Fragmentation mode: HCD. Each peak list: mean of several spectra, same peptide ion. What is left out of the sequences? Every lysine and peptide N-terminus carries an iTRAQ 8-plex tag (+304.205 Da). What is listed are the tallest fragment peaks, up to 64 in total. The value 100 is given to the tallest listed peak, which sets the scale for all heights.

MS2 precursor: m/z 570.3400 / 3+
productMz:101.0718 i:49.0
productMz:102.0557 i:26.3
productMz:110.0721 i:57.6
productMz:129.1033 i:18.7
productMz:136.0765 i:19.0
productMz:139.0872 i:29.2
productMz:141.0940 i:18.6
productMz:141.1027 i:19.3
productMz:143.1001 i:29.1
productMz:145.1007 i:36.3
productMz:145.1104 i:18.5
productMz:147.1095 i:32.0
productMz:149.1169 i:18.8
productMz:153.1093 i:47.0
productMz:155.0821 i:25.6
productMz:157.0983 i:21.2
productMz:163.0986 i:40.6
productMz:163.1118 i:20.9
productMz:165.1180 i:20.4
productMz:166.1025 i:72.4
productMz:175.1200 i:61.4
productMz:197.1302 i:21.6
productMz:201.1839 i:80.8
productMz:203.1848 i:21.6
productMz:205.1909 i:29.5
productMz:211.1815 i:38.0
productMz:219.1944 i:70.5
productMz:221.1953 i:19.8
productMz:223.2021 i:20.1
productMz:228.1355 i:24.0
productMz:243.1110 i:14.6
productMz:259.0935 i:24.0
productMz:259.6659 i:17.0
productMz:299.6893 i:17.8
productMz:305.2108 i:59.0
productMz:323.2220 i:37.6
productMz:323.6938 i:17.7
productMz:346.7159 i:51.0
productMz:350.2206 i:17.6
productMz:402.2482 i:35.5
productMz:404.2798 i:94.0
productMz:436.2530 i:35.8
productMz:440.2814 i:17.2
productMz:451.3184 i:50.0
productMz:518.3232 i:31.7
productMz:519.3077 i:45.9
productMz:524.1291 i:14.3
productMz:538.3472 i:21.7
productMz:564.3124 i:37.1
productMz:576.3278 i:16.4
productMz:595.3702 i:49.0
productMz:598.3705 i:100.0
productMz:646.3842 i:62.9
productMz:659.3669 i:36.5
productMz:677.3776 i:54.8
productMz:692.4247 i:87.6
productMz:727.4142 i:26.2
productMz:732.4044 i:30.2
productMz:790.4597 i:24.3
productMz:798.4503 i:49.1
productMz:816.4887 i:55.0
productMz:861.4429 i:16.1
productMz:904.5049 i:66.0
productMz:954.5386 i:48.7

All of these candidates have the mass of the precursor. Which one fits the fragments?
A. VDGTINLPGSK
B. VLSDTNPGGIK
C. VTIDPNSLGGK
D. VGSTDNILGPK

VDGTINLPGSK, listed as A. A count of matched b and y ions gives 11 for A, 2 for B, 2 for C and 2 for D.

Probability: 0.99
Fragment assignments: 451.3184 -> y1, 538.3472 -> y2, 595.3702 -> y3, 692.4247 -> y4, 346.7159 -> y4²⁺, 404.2798 -> b1, 519.3077 -> b2, 576.3278 -> b3, 677.3776 -> b4, 790.4597 -> b5, 904.5049 -> b6, 659.3669 -> b4-H2O, 305.2108 -> tag ion